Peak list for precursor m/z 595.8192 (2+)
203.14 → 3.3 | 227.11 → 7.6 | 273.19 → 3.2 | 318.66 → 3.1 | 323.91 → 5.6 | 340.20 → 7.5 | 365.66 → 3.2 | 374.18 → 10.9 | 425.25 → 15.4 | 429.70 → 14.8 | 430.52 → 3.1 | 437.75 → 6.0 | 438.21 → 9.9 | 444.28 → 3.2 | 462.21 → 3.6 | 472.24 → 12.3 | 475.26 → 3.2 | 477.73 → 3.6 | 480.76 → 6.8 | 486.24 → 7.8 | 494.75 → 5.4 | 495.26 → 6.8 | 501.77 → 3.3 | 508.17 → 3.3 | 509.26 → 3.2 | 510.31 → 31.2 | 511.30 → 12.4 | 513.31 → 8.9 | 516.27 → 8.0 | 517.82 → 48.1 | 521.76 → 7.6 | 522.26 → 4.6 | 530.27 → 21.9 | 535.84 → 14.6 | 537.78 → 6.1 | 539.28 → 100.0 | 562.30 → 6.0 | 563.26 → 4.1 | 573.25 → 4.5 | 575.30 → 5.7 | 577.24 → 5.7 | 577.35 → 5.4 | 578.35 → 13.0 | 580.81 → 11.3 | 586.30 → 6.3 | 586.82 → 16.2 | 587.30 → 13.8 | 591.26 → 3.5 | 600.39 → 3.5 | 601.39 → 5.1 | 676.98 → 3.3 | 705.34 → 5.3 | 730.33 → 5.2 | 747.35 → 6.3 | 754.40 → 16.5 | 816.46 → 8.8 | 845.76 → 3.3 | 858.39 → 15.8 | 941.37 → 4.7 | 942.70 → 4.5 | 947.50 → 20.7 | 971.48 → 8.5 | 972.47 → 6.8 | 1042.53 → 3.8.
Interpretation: SRMSERQLAL
Confidence: 99%
Elemental formula: C48H87N17O16S
Monoisotopic mass: 1189.6237 Da
Cleavages seen: 8 of 9
Order not shown by the fragments: S1-R2
Fragment annotation: 203.14 (y(2) +AL), 444.28 (y(4) +QL), 600.39 (y(5) +R), 816.46 (y(7) +SE), 947.50 (y(8) +M), 462.21 (b(4)), 591.26 (b(5) +E), 747.35 (b(6) +R), 374.18 (b(6)++), 438.21 (b(7)++ +Q), 494.75 (b(8)++ +L), 530.27 (b(9)++ +A), 227.11 (b(2)-NH3), 573.25 (b(5)-H2O), 730.33 (b(6)-NH3), 365.66 (b(6)-NH3++), 858.39 (b(7)-NH3), 429.70 (b(7)-NH3++), 971.48 (b(8)-NH3), 486.24 (b(8)-NH3++), 1042.53 (b(9)-NH3), 521.76 (b(9)-NH3++), 563.26 (a(5)), 586.82 (precursor-H2O++), 587.30 (precursor-NH3++)

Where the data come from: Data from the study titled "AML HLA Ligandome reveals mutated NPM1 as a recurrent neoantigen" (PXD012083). Organism: Homo sapiens. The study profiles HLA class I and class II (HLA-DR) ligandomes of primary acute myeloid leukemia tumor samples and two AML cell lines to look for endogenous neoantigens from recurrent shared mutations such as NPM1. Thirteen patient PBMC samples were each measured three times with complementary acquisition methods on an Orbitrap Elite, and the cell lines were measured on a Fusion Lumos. Experimental condition: material: peripheral blood mononuclear cells; clinical group: acute myeloid leukemia; extract: HLA-bound peptides (immunoprecipitation). The peptides were measured without protease digestion. Fragmentation = CID.